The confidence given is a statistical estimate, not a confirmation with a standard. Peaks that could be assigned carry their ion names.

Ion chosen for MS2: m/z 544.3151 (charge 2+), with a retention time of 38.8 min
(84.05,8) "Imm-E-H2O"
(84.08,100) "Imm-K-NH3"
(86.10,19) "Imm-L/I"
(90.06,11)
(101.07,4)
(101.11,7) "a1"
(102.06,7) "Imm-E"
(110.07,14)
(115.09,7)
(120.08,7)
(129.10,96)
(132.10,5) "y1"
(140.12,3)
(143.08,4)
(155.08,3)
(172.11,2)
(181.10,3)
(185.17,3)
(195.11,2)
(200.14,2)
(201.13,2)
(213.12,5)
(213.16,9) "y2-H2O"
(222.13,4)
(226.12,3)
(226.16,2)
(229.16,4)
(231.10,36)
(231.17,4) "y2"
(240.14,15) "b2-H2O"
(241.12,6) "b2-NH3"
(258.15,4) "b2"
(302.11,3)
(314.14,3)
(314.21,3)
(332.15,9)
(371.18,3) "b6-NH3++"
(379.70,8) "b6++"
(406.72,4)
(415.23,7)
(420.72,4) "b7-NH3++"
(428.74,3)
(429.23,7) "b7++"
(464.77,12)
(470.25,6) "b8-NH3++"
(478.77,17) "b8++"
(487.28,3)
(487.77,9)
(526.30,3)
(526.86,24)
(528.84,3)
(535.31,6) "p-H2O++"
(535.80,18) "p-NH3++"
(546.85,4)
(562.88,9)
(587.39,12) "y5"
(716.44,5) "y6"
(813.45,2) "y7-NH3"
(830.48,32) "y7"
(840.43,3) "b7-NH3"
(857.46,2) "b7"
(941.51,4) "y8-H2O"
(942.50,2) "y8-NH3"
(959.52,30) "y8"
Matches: {"KENETRVVL": 0.99}
Theoretical neutral mass: 1086.6033 Da; Precursor error: +11.3 ppm; Share of listed intensity explained: 52%; Taxon: Homo sapiens; Order taken from the database: T5-R6

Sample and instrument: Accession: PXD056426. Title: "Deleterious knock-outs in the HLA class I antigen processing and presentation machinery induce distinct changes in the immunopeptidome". Origin (species): Homo sapiens. Sample conditions: strain: HAP1; material: cultured cells; extract: HLA class I immunopeptides (W6/32 immunoprecipitation). A protease was not used on the sample before the peptides were measured. Acquired on Q Exactive HF with HCD.